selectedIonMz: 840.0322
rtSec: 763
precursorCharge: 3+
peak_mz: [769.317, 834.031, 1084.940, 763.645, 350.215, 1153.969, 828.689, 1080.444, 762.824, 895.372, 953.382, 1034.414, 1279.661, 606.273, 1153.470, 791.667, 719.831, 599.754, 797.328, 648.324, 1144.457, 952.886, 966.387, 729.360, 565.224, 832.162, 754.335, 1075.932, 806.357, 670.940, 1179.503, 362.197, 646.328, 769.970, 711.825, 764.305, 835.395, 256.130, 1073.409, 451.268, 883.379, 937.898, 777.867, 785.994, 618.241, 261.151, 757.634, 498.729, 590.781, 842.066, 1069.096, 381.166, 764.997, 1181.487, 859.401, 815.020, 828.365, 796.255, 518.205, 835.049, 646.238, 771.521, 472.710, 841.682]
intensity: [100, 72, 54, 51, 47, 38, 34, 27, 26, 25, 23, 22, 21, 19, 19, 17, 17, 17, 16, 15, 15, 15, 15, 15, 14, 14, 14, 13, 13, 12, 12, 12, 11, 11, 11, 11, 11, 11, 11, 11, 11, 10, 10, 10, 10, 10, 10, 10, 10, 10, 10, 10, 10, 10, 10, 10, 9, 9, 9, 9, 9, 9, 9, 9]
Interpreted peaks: 261.151 (y2), 362.197 (y3), 646.328 (y5), 806.357 (y6), 966.387 (y7), 1080.444 (y8), 1179.503 (y9), 895.372 (y14^2), 952.886 (y15^2), 1034.414 (y16^2), 1084.940 (y17^2), 1153.470 (y18^2), 769.317 (y18^3), 350.215 (b3), 451.268 (b4), 729.360 (b6), 606.273 (b10^2), 719.831 (b12^2), 1075.932 (y17-H2O^2), 1144.457 (y18-H2O^2), 834.031 (p-H2O^3), 953.382 (y15^2 iso1), 1153.969 (y18^2 iso1)
Putative IDs:
- LVHTYDEHSEQVNC(+57.02)C(+57.02)HFTNK [high]
Mods: carbamidomethylation on C14 and carbamidomethylation on C15
Theoretical neutral mass: 2517.0801 Da
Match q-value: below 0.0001
Protein's organism: Mus musculus
Observed mass: 2517.075 Da
Stretches of unproven order: L1-V2, E7-E10, H16-F17, N19-K20

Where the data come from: The origin of the sample is Mus musculus. The sample: material: spleen macrophages; health: beta-thalassemia; genotype: Hbbth3/+ (heterozygous beta1/beta2 globin deletion). Digestion enzyme: trypsin. What were the spectra measured on? timsTOF Pro 2.